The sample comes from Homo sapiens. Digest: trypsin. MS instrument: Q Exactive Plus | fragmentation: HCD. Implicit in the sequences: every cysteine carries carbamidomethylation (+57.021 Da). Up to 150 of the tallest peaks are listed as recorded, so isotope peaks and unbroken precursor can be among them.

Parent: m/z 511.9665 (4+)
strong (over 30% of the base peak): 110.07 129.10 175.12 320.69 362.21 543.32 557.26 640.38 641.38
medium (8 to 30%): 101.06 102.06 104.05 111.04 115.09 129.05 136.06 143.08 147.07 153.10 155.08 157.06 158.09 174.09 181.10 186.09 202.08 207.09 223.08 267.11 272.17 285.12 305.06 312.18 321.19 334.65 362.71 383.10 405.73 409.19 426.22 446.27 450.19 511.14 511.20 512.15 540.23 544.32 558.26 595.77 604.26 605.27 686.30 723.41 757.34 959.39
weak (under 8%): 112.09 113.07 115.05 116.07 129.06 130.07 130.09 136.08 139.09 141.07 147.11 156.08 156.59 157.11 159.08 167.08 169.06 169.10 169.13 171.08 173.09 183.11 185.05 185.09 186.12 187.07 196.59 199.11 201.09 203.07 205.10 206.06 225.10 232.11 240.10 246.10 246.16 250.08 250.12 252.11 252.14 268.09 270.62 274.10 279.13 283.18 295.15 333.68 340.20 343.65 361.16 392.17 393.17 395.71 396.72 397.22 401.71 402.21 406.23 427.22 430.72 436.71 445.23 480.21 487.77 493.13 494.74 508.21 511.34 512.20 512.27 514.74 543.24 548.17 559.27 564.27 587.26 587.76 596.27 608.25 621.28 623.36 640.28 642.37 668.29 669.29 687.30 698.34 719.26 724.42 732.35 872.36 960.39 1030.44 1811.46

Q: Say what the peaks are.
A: 175.12 = y1 +R; 312.18 = y2 +H; 156.59 = y2²⁺; 426.22 = y3 +N; 557.26 = y4 +M; 279.13 = y4²⁺; 686.30 = y5 +E; 343.65 = y5²⁺; 757.34 = y6 +A; 872.36 = y7 +D; 959.39 = y8 +S; 480.21 = y8²⁺; 1030.44 = y9 +A; 305.06 = b2 +HS(ph); 548.17 = b4 +WG; 508.21 = b9²⁺; 157.11 = y1-H2O; 158.09 = y1-NH3; 295.15 = y2-NH3; 409.19 = y3-NH3; 205.10 = y3-NH3²⁺; 540.23 = y4-NH3; 270.62 = y4-NH3²⁺; 668.29 = y5-H2O; 669.29 = y5-NH3; 334.65 = y5-H2O²⁺; 207.09 = b2-H3PO4; 393.17 = b3-H3PO4; 450.19 = b4-H3PO4; 604.26 = b6-H3PO4; 732.35 = b7-H3PO4; 494.74 = b10-H3PO4²⁺; 595.77 = b12-H3PO4²⁺; 274.10 = internal ASD; 283.18 = internal PGK; 340.20 = internal GPGK; 102.06 = Imm-E; 104.05 = Imm-M; 110.07 = Imm-H; 112.09 = Imm-R-NH3; 427.22 = y3 M+1; 558.26 = y4 M+1; 559.27 = y4 M+2; 596.27 = b12-H3PO4²⁺ M+1

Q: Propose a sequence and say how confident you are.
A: HS(ph)WGPGKNAASDAEMNHR - very strong

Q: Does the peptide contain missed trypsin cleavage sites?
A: Number missed: 1, directly after K7.

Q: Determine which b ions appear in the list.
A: b2, b4 and b9.